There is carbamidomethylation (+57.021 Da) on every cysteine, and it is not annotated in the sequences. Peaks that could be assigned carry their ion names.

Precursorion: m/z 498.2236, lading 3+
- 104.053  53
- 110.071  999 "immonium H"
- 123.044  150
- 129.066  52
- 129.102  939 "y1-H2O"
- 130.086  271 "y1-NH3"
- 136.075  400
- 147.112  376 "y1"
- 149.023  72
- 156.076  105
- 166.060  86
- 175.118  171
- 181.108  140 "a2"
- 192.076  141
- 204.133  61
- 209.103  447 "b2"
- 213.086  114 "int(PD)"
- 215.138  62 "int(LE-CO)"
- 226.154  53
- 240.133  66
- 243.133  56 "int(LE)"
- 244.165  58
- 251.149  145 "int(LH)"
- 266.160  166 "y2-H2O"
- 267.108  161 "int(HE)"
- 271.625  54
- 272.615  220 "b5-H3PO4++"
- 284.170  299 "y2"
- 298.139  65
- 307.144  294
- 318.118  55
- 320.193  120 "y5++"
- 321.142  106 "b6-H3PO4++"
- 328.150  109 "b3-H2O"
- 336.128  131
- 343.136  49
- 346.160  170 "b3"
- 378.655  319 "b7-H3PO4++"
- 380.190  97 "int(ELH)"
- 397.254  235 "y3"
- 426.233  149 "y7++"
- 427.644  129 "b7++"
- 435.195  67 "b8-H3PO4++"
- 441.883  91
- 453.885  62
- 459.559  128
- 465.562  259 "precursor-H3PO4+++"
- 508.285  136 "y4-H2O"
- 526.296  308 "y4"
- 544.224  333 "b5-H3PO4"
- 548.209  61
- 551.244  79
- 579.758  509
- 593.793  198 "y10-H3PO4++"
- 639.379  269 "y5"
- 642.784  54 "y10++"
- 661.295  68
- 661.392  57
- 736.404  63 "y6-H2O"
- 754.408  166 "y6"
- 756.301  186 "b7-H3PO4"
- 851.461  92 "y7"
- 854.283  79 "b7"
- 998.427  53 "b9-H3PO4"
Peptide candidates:
* AHHES[Phospho]PDLELHK, probability 0.99
Modifications: phosphorylation on S5
Chemical formula: C61H94N19O23P
Calculated mass: 1491.6508 Da
Backbone bonds with an ion: 9 of 11
Source protein: BUD13 homolog (Bud13, Q8R149)
Position in protein: 293-304
Protein's organism: Mus musculus
Precursor neutral mass: 1491.649 Da
Order taken from the database: A1-H2, E4-S5

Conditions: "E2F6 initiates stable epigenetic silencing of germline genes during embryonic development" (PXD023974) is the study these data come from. Origin (species): Mus musculus. Conditions of this sample: strain: E14TG2a embryonic stem cells; material: nuclear extract; genotype: 3xHA-E2F6 expressing; treatment: anti-HA immunoprecipitation. MS used: Q Exactive Plus.